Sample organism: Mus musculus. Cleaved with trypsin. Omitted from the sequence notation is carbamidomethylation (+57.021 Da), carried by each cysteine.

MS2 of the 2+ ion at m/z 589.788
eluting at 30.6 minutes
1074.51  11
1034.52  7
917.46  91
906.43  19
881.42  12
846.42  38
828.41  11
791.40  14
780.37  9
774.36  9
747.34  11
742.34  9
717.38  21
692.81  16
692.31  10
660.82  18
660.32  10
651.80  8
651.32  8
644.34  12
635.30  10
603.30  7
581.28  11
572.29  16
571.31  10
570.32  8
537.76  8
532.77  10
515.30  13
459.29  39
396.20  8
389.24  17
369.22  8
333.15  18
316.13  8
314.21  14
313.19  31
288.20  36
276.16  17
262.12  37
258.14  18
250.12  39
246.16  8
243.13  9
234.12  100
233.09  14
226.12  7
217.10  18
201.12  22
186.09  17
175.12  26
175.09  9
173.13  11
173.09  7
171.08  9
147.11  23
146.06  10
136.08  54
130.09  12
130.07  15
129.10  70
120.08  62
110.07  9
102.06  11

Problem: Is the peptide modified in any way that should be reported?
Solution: No modifications to list.

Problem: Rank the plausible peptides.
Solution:
* NFAEEEPSKK (confident)

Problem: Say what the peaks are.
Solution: 234.12 -> a2 | 917.46 -> y8 | 129.10 -> y1-18 | 120.08 -> imm F | 459.29 -> y4 | 846.42 -> y7 | 262.12 -> b2 | 313.19 -> int(PSK) | 147.11 -> y1 | 717.38 -> y6 | 333.15 -> b3 | 130.09 -> y1-17 | 828.41 -> y7-18 | 102.06 -> imm E | 581.28 -> parent-17^2+ | 532.77 -> y9^2+ | 570.32 -> y5-18 | 316.13 -> b3-17